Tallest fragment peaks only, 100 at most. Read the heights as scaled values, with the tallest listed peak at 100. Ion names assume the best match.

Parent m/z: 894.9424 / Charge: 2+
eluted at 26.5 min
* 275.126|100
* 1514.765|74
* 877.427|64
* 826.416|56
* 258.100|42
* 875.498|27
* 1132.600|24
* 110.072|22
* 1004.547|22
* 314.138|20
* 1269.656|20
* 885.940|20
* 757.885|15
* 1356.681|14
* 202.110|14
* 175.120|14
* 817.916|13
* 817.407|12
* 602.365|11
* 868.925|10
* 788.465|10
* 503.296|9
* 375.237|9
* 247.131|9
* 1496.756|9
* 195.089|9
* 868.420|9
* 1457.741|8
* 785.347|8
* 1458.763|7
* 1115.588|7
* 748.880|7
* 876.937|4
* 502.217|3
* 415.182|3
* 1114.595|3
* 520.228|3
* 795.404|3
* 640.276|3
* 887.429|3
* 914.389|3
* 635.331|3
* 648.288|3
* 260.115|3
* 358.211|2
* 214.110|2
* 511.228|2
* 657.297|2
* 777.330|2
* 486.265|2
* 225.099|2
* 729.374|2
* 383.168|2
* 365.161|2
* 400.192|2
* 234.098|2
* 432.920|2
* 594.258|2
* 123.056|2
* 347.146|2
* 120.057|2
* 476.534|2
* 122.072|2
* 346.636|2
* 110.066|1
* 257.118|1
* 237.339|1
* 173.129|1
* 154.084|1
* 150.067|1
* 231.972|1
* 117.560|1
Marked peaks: 110.07 Imm-H, 175.12 y1+, 195.09 int HG, 225.10 int SH, 247.13 a2+, 257.12 b2-H2O+, 275.13 b2+, 314.14 b3-H2O+, 358.21 y3-NH3+, 375.24 y3+, 383.17 int HGTS, 415.18 b4-H2O+, 486.27 y4-NH3+, 502.22 b5-H2O+, 503.30 y4+, 520.23 b5+, 602.37 y5+, 635.33 y11++, 729.37 y13++, 748.88 y14-H2O++, 757.89 y14++, 785.35 b7+, 788.47 y7+, 817.41 y15-H2O++, 817.92 y15-H2O++ iso1, 826.42 y15++, 875.50 y8+, 885.94 precursor-H2O++, 914.39 b8+, 1004.55 y9+, 1114.60 y10-H2O+, 1132.60 y10+, 1269.66 y11+, 1356.68 y12+, 1457.74 y13+, 1496.76 y14-H2O+, 1514.77 y14+
Proposed peptide: HHGTSHQESSVVQSLR
Estimated probability: 99%
Mods: none; Error: +2.2 ppm; Protein match: Synaptotagmin-16 (SYT16, Q17RD7); Species: Homo sapiens; Stretches of unproven order: S10-V11, S14-L15

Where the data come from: The sample was sourced from Homo sapiens. Digested with trypsin. Fragmentation technique: HCD.